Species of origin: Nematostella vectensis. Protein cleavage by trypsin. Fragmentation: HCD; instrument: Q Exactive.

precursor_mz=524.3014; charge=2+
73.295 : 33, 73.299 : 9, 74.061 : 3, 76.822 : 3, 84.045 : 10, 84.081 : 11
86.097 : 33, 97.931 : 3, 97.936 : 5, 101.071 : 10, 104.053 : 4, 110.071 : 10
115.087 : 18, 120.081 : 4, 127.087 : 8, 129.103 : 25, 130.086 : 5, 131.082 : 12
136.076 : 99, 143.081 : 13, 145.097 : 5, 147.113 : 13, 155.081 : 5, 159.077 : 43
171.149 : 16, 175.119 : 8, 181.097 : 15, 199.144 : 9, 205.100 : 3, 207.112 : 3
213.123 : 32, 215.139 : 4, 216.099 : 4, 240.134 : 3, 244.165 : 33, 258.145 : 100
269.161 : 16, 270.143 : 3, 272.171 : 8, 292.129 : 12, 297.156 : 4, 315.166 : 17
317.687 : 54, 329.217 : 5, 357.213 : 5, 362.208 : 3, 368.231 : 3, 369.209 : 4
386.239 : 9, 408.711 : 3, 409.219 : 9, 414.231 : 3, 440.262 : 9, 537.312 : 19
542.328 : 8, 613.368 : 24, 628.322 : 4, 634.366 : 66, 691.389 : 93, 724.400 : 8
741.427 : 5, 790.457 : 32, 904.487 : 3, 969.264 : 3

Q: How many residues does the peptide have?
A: Residues: 11.

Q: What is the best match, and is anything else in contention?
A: SAVVGPPPAPR
Probability correct: 99%

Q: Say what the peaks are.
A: 258.15 b3, 691.39 y7, 634.37 y6, 317.69 y6(2+), 159.08 b2, 790.46 y8, 537.31 y5, 171.15 internal VV-28, 269.16 y5(2+), 131.08 a2, 199.14 internal VV, 386.24 a5, 440.26 y4, 127.09 internal GP-28, 272.17 y2, 175.12 y1, 155.08 internal GP, 357.21 b4, 329.22 a4, 414.23 b5, 240.13 b3-18

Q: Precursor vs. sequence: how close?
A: The deviation from the calculated m/z of 524.3009 is +0.9 ppm.

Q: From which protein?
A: Gamma-glutamyltransferase (NEMVEDRAFT_v1g100407, A7S179), residues 23 to 33.

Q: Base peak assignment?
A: Peak m/z 258.145 -> b3: the first 3 residues (SAV), charge 1+.